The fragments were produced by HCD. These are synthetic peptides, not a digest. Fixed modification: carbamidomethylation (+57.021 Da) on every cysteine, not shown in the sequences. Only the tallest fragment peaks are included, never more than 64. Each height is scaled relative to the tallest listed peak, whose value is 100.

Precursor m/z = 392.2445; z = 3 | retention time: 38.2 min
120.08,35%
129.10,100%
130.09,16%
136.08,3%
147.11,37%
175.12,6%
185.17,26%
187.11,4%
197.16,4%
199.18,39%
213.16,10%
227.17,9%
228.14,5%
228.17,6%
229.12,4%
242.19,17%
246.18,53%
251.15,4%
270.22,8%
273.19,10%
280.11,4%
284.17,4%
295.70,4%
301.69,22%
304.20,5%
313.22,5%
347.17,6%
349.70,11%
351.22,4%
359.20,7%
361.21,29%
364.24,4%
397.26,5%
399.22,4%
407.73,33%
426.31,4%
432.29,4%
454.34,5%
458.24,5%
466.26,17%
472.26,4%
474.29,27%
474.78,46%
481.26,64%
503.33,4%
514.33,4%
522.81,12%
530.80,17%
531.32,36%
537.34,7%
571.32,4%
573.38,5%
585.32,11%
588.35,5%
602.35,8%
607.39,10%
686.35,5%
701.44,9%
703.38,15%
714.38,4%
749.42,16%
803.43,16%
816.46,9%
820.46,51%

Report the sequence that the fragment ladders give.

Precursor m/z 392.2445 at 3+ works out to 1173.712 Da neutral mass.

y series, read from the C-terminus, beginning at water plus a proton (19.018):
y1 147.11: +128.09 = K
y2 246.18: +99.07 = V
y3 361.21: +115.03 = D
y4 474.29: +113.08 = L/I
y5 602.35: +128.06 = Q
y6 749.42: +147.07 = F
y7 820.46: +71.04 = A
Step from the final y ion to the whole peptide (MH+): 354.26 = an open gap

b fragments, read from the N-terminus, starting with one proton (1.007):
b2 227.17: +226.16 = a gap consistent with L/I + L/I
b4 426.31: +199.14 = possibly A + K (order not shown)
b5 573.38: +147.07 = F
b6 701.44: +128.06 = Q

Given the precursor mass, the b ion at 227.17 and the y ion at 820.46 break bonds that are 128.10 apart: K

What the steps support is [226.16]KAFQLDVK; they leave the rest open. Mass does not tell L from I, so L stands for either.

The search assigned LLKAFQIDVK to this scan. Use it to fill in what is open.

226.16 = LL (calculated 226.168)
Whole peptide: calculated 1173.712 Da, measured 1173.712.

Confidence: high
Ion assignments: 129.10 (y1-H2O), 246.18 (y2), 820.46 (y7), 474.78 (y8 2+), 199.18 (a2), 147.11 (y1), 531.32 (y9 2+), 120.08 (imm(F)), 361.21 (y3), 474.29 (y4), 242.19 (internal LK), 130.09 (y1-NH3), 749.42 (y6), 803.43 (y7-NH3), 522.81 (y9-NH3 2+), 585.32 (y5-NH3), 227.17 (b2), 701.44 (b6), 602.35 (y5), 347.17 (internal AFQ), 228.17 (y2-H2O), 313.22 (internal LKA), 573.38 (b5), 229.12 (internal ID), 351.22 (b6 2+), 426.31 (b4)